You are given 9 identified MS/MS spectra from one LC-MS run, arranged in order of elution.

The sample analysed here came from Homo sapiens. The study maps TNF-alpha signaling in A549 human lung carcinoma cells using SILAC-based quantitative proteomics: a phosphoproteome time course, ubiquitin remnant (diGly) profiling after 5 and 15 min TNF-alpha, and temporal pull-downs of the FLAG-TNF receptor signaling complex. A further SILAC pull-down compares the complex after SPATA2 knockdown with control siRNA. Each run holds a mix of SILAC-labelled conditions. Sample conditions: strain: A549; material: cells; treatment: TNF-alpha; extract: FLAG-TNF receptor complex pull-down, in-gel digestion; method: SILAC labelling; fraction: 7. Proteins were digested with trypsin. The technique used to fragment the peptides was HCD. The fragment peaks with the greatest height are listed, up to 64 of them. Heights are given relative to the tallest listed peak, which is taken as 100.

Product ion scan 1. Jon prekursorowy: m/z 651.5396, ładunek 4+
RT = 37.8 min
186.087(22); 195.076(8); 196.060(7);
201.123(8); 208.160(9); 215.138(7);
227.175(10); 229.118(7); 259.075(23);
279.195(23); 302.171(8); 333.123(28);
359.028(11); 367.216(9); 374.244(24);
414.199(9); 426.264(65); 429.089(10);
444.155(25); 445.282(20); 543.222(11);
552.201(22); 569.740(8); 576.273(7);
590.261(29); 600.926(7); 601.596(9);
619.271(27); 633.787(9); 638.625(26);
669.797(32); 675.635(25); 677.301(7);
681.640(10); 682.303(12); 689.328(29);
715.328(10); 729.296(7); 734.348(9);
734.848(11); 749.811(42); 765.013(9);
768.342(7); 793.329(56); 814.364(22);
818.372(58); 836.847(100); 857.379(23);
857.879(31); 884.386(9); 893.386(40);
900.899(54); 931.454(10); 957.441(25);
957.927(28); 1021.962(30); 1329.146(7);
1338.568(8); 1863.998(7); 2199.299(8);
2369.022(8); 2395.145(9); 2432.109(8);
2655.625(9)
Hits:
  KEM[Oxidation]GQVEISSC[Carbamidomethyl]TVDRDTVC[Carbamidomethyl]GC[Carbamidomethyl]R (prob. 0.90)
Protein match: Tumor necrosis factor receptor superfamily member 1A (TNFRSF1A, P19438)
Identified fragments: 552.201 -> y4 | 569.740 -> y9(2+) | 619.271 -> y10(2+) +V | 669.797 -> y11(2+) +T | 749.811 -> y12(2+) +C[Carbamidomethyl] | 793.329 -> y13(2+) +S | 836.847 -> y14(2+) +S | 893.386 -> y15(2+) +I | 590.261 -> b5 | 689.328 -> b6 +V | 818.372 -> b7 +E | 931.454 -> b8 +I | 884.386 -> y15-H2O(2+) | 333.123 -> int M[Oxidation]GQ | 414.199 -> int GQVE

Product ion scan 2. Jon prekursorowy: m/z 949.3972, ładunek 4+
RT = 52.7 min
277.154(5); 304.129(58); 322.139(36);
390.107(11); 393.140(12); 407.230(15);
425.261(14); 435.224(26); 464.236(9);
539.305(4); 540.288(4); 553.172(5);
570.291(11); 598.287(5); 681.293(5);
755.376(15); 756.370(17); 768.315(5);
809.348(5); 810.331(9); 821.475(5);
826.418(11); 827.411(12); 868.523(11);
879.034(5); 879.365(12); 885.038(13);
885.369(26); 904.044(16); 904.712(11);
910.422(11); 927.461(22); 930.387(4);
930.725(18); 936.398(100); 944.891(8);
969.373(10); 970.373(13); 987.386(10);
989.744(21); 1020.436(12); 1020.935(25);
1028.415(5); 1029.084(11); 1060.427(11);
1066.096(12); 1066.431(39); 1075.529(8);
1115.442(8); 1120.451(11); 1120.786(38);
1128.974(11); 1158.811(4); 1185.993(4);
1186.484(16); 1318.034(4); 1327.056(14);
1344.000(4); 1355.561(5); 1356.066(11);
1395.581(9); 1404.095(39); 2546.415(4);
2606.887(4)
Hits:
  GTYLYNDC[Carbamidomethyl]PGPGQDTDC[Carbamidomethyl]REC[Carbamidomethyl]ESGSFTASENHLR with an M+1 precursor (prob. 0.90)
Protein match: Tumor necrosis factor receptor superfamily member 1A (TNFRSF1A, P19438)
Identified fragments: 425.261 -> y3 +HLR | 539.305 -> y4 +N | 755.376 -> y6 +SE | 826.418 -> y7 +A | 927.461 -> y8 +T | 464.236 -> y8(2+) | 1020.436 -> y17(2+) | 1185.993 -> y20(2+) +DTD | 1327.056 -> y23(2+) +PGQ | 885.038 -> y23(3+) | 1355.561 -> y24(2+) +G | 904.044 -> y24(3+) | 1404.095 -> y25(2+) +P | 936.398 -> y25(3+) | 989.744 -> y26(3+) +C[Carbamidomethyl] | 1066.096 -> y28(3+) +ND | 1120.451 -> y29(3+) +Y | 322.139 -> b3 +GTY | 435.224 -> b4 +L | 598.287 -> b5 +Y | 987.386 -> b8 +NDC[Carbamidomethyl] | 1395.581 -> y25-NH3(2+) | 304.129 -> b3-H2O | 809.348 -> b7-H2O | 810.331 -> b7-NH3 | 969.373 -> b8-H2O | 1066.431 -> b9-H2O | 407.230 -> a4 | 570.291 -> a5 | 944.891 -> parent-NH3(4+) | 277.154 -> int YL | 390.107 -> int NDC[Carbamidomethyl] | 393.140 -> int YND | 553.172 -> int YNDC[Carbamidomethyl] | 885.369 -> y23(3+) M+1 | 970.373 -> b8-H2O M+1 | 1020.935 -> y17(2+) M+1 | 1120.786 -> y29(3+) M+1 | 1356.066 -> y24(2+) M+1

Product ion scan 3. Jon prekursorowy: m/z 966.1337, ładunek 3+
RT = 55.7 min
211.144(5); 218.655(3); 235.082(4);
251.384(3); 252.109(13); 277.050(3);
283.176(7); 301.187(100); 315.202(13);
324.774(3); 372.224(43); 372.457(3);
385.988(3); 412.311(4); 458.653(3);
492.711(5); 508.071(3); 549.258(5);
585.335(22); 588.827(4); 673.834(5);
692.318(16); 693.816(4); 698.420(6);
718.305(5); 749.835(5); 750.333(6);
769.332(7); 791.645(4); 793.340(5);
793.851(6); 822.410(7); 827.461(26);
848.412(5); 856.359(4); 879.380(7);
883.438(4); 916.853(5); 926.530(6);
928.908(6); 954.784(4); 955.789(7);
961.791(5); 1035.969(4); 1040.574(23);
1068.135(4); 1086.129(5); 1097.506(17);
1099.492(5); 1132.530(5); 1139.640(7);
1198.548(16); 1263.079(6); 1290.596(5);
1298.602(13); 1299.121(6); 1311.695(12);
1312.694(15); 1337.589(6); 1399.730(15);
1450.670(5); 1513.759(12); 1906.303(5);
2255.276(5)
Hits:
  NHKEEMSQLTGQN[Deamidated]SGDVNVEINVAPGK (prob. 0.98)
Protein match: Keratin, type I cytoskeletal 9 (KRT9, P35527)
Identified fragments: 301.187 -> y3 +PGK | 372.224 -> y4 +A | 585.335 -> y6 +NV | 698.420 -> y7 +I | 827.461 -> y8 +E | 926.530 -> y9 +V | 1040.574 -> y10 +N | 1139.640 -> y11 +V | 1311.695 -> y13 +GD | 1513.759 -> y15 +N[Deamidated]S | 252.109 -> b2 +NH | 769.332 -> b6 | 856.359 -> b7 +S | 492.711 -> b8(2+) +Q | 1097.506 -> b9 +L | 549.258 -> b9(2+) | 1198.548 -> b10 +T | 692.318 -> b12(2+) +GQ | 749.835 -> b13(2+) +N[Deamidated] | 793.340 -> b14(2+) +S | 879.380 -> b16(2+) +GD | 928.908 -> b17(2+) +V | 1263.079 -> b23(2+) | 1298.602 -> b24(2+) +A | 283.176 -> y3-H2O | 235.082 -> b2-NH3 | 750.333 -> b13(2+) M+1 | 1312.694 -> y13 M+1

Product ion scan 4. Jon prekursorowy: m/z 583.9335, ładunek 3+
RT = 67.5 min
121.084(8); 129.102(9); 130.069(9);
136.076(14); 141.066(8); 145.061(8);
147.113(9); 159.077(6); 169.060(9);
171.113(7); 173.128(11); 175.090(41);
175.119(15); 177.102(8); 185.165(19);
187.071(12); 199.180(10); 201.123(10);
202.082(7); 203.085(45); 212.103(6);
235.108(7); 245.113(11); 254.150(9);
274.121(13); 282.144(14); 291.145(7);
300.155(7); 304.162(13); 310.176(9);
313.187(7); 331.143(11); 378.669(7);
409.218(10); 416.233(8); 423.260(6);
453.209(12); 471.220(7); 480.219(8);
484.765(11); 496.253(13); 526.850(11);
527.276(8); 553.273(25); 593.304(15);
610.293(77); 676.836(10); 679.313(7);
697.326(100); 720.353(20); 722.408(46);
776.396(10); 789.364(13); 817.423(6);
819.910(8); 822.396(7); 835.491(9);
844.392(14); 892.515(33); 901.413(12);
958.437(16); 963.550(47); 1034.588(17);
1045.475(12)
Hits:
  [Acetyl]-GSLGGGFSSGGFSGGSFSR (prob. 0.99)
Protein match: Keratin, type I cytoskeletal 10 (KRT10, P13645)
Identified fragments: 175.119 -> y1 +R | 409.218 -> y3 +FS | 496.253 -> y4 +S | 553.273 -> y5 +G | 610.293 -> y6 +G | 697.326 -> y7 +S | 844.392 -> y8 +F | 901.413 -> y9 +G | 958.437 -> y10 +G | 1045.475 -> y11 +S | 187.071 -> b2 +[Acetyl]-GS | 300.155 -> b3 +L | 471.220 -> b6 +GGG | 679.313 -> y7-H2O | 169.060 -> b2-H2O | 282.144 -> b3-H2O | 453.209 -> b6-H2O | 159.077 -> a2 | 202.082 -> int SGG

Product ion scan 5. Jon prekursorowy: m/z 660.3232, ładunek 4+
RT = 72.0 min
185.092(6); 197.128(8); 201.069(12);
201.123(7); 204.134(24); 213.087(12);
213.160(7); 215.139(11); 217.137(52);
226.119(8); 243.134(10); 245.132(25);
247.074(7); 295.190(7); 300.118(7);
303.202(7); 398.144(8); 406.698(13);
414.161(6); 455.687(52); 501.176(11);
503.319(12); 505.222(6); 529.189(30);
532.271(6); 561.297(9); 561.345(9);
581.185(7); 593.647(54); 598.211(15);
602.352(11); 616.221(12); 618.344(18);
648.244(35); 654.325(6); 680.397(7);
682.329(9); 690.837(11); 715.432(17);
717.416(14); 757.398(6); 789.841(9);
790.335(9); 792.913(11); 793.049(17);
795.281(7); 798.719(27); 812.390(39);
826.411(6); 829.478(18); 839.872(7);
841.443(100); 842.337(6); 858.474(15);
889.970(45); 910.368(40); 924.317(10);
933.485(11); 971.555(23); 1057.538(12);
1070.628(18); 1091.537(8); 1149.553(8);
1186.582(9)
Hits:
  IMPDSNDSPPAEREPGEVVDSLVGK (prob. 0.99)
Protein match: Spindlin-1 (SPIN1, Q9Y657)
Identified fragments: 204.134 -> y2 +GK | 303.202 -> y3 +V | 503.319 -> y5 +SL | 618.344 -> y6 +D | 717.416 -> y7 +V | 757.398 -> y14(2+) | 792.913 -> y15(2+) +A | 841.443 -> y16(2+) +P | 561.297 -> y16(3+) | 889.970 -> y17(2+) +P | 593.647 -> y17(3+) | 933.485 -> y18(2+) +S | 1091.537 -> y21(2+) +SND | 798.719 -> y23(3+) +PD | 245.132 -> b2 +IM | 842.337 -> b8-H2O | 217.137 -> a2 | 185.092 -> int SP | 201.123 -> int SL | 213.087 -> int PD | 213.160 -> int LV | 300.118 -> int PDS | 414.161 -> int PDSN | 529.189 -> int PDSND | 616.221 -> int PDSNDS

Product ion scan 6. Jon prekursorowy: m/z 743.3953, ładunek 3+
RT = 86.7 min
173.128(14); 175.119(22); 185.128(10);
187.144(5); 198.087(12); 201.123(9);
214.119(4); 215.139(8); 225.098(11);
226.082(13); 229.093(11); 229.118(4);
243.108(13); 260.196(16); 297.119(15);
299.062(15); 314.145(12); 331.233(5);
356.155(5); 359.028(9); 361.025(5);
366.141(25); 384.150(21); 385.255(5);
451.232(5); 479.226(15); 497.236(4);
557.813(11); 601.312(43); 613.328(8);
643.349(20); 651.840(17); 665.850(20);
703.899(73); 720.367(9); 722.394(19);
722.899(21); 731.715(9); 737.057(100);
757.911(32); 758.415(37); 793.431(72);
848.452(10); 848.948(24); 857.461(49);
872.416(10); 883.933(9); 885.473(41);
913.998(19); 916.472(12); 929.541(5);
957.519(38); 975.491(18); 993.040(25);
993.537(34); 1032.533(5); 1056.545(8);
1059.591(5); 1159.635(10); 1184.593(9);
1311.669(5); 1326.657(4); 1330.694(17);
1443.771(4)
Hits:
  QNASLQAAITDAEQRGELALK with an M+1 precursor (prob. 0.90)
Protein match: Keratin, type II cytoskeletal 78 (KRT78, Q8N1N4)
Identified fragments: 260.196 -> y2 +LK | 331.233 -> y3 +A | 557.813 -> y10(2+) | 1330.694 -> y12 +TD | 665.850 -> y12(2+) | 1443.771 -> y13 +I | 722.394 -> y13(2+) | 757.911 -> y14(2+) +A | 793.431 -> y15(2+) +A | 857.461 -> y16(2+) +Q | 913.998 -> y17(2+) +L | 957.519 -> y18(2+) +S | 993.040 -> y19(2+) +A | 243.108 -> b2 +QN | 314.145 -> b3 +A | 1184.593 -> b12 | 848.452 -> y16-H2O(2+) | 848.948 -> y16-NH3(2+) | 225.098 -> b2-H2O | 226.082 -> b2-NH3 | 297.119 -> b3-NH3 | 384.150 -> b4-NH3 | 497.236 -> b5-NH3 | 975.491 -> b19-H2O(2+) | 737.057 -> parent-H2O(3+) | 173.128 -> int SL-CO | 185.128 -> int AI | 187.144 -> int IT-CO | 201.123 -> int SL | 215.139 -> int IT | 722.899 -> y13(2+) M+1 | 758.415 -> y14(2+) M+1 | 993.537 -> y19(2+) M+1

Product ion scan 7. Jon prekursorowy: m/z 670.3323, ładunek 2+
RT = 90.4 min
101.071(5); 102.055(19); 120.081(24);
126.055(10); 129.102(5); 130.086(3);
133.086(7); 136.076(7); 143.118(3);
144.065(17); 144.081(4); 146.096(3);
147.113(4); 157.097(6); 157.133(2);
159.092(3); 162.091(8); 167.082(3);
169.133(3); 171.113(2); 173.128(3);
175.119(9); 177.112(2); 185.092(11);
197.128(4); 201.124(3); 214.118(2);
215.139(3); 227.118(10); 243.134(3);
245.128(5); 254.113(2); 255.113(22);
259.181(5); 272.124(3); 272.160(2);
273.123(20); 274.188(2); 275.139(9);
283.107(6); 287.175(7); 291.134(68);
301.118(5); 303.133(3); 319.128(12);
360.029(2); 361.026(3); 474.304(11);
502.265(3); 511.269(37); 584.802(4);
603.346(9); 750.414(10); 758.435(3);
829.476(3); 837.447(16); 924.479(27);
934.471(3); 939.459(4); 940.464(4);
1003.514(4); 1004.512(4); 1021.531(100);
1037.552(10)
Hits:
  [Acetyl]-EFPSSFESLVR (prob. 0.99)
Protein match: MOB kinase activator 2 (MOB2, Q70IA6)
Identified fragments: 175.119 -> y1 +R | 274.188 -> y2 +V | 474.304 -> y4 +SL | 603.346 -> y5 +E | 750.414 -> y6 +F | 837.447 -> y7 +S | 924.479 -> y8 +S | 1021.531 -> y9 +P | 511.269 -> y9(2+) | 584.802 -> y10(2+) +F | 319.128 -> b2 +[Acetyl]-EF | 1003.514 -> y9-H2O | 1004.512 -> y9-NH3 | 502.265 -> y9-H2O(2+) | 301.118 -> b2-H2O | 144.065 -> a1 | 291.134 -> a2 | 157.097 -> int PS-CO | 167.082 -> int PS-H2O | 173.128 -> int SL-CO | 185.092 -> int PS | 201.124 -> int SL | 245.128 -> int FP | 254.113 -> int PSS-H2O | 272.124 -> int PSS | 102.055 -> Imm-E | 120.081 -> Imm-F

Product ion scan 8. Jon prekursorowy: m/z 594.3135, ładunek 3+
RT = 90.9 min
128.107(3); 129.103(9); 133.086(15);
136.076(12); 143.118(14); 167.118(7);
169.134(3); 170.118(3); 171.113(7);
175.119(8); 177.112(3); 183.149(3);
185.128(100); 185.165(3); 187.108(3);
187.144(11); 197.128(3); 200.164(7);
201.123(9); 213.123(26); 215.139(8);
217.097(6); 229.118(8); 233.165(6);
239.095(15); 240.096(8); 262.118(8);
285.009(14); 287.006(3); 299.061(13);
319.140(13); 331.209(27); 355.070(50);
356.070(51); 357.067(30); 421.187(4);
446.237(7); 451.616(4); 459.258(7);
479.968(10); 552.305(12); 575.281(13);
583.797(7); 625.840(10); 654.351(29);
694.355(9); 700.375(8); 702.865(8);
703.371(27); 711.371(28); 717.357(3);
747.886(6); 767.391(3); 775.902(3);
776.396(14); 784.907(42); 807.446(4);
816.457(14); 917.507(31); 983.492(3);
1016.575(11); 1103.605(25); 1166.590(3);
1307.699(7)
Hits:
  [Acetyl]-GIFNGFSVTLKEDGVR (prob. 0.99)
Protein match: Solute carrier family 25 member 3 (SLC25A3, Q00325)
Identified fragments: 175.119 -> y1 +R | 331.209 -> y3 +GV | 446.237 -> y4 +D | 575.281 -> y5 +E | 703.371 -> y6 +K | 816.457 -> y7 +L | 917.507 -> y8 +T | 459.258 -> y8(2+) | 1016.575 -> y9 +V | 1103.605 -> y10 +S | 552.305 -> y10(2+) | 625.840 -> y11(2+) +F | 1307.699 -> y12 +G | 654.351 -> y12(2+) | 711.371 -> y13(2+) +N | 784.907 -> y14(2+) +F | 213.123 -> b2 +[Acetyl]-GI | 702.865 -> y13-NH3(2+) | 775.902 -> y14-H2O(2+) | 776.396 -> y14-NH3(2+) | 717.357 -> b13-NH3(2+) | 185.128 -> a2 | 187.108 -> int SV | 187.144 -> int TL-CO | 197.128 -> int TL-H2O | 201.123 -> int VT | 215.139 -> int TL | 262.118 -> int FN | 319.140 -> int FNG

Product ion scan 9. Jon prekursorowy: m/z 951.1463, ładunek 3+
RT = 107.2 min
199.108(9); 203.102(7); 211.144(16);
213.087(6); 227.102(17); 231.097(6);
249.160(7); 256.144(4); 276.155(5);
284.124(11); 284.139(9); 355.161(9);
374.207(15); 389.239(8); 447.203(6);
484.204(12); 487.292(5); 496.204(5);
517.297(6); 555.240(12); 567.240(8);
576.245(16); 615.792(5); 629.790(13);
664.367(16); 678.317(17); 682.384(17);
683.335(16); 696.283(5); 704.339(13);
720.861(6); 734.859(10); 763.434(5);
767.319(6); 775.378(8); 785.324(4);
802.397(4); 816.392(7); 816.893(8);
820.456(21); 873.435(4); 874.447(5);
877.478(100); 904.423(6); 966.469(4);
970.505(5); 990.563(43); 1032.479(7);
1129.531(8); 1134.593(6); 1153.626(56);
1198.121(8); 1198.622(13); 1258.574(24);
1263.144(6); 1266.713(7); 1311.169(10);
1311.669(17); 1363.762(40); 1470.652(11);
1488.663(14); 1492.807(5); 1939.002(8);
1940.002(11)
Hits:
  ETPEGAEAKPWYEPIYLGGVFQLEK (prob. 0.99)
Protein match: Tumor necrosis factor (TNF, P01375)
Identified fragments: 276.155 -> y2 +EK | 389.239 -> y3 +L | 517.297 -> y4 +Q | 664.367 -> y5 +F | 763.434 -> y6 +V | 820.456 -> y7 +G | 877.478 -> y8 +G | 990.563 -> y9 +L | 1153.626 -> y10 +Y | 1266.713 -> y11 +I | 1363.762 -> y12 +P | 682.384 -> y12(2+) | 1492.807 -> y13 +E | 1939.002 -> y16 +PWY | 1198.121 -> y21(2+) | 1311.169 -> y23(2+) +PE | 874.447 -> y23(3+) | 231.097 -> b2 +ET | 785.324 -> b8 | 1488.663 -> b13 | 213.087 -> b2-H2O | 496.204 -> b5-H2O | 567.240 -> b6-H2O | 696.283 -> b7-H2O | 767.319 -> b8-H2O | 1470.652 -> b13-H2O | 203.102 -> a2 | 199.108 -> int TP | 211.144 -> int PI | 227.102 -> int PE | 256.144 -> int PW-CO | 284.124 -> int PEG | 284.139 -> int PW | 355.161 -> int PEGA | 374.207 -> int PIY | 447.203 -> int PWY | 484.204 -> int PEGAE | 487.292 -> int PIYL | 555.240 -> int PEGAEA | 576.245 -> int PWYE | 1198.622 -> y21(2+) M+1 | 1311.669 -> y23(2+) M+1 | 1940.002 -> y16 M+1